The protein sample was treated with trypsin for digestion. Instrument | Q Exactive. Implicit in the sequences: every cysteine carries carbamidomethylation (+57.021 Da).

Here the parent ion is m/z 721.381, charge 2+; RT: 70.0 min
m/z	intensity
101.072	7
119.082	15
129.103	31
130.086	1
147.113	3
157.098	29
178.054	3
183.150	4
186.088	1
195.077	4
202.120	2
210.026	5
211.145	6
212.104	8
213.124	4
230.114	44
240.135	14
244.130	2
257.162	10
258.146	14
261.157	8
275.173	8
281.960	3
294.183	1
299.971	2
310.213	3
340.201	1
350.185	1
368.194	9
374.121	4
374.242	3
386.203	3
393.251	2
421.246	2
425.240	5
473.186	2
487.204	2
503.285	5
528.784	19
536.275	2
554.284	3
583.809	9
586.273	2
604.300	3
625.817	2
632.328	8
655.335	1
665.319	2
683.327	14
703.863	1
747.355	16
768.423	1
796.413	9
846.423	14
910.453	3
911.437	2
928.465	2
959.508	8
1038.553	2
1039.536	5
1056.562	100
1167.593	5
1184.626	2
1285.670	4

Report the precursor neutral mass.
With 1.00728 as the proton mass, (m/z − 1.00728) × 2 = 1440.747 Da.

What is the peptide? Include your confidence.
GVTQPLVDEEINK
Assignment confidence: high

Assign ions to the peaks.
1056.562: y9, 230.114: TQ internal, 129.103: a2, 157.098: b2, 528.784: y9 2+, 747.355: y6, 683.327: PLVDEE internal, 258.146: b3, 846.423: y7, 240.135: b3-H2O, 583.809: y10-H2O 2+, 368.194: b4-H2O, 212.104: TQ-H2O internal, 261.157: y2, 959.508: y8, 632.328: y5, 101.072: imm Q, 211.145: PL internal, 1167.593: y10-NH3, 425.240: PLVD internal, 1039.536: y9-NH3, 503.285: y4, 183.150: PL-CO internal, 374.121: DEE internal, 1285.670: y11, 374.242: y3, 310.213: PLV internal, 386.203: b4, 147.113: y1, 554.284: PLVDE internal, 1038.553: y9-H2O, 487.204: DEEI internal, 473.186: VDEE internal, 1184.626: y10, 202.120: TQ-CO internal, 244.130: y2-NH3, 130.086: y1-NH3

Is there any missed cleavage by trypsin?
None.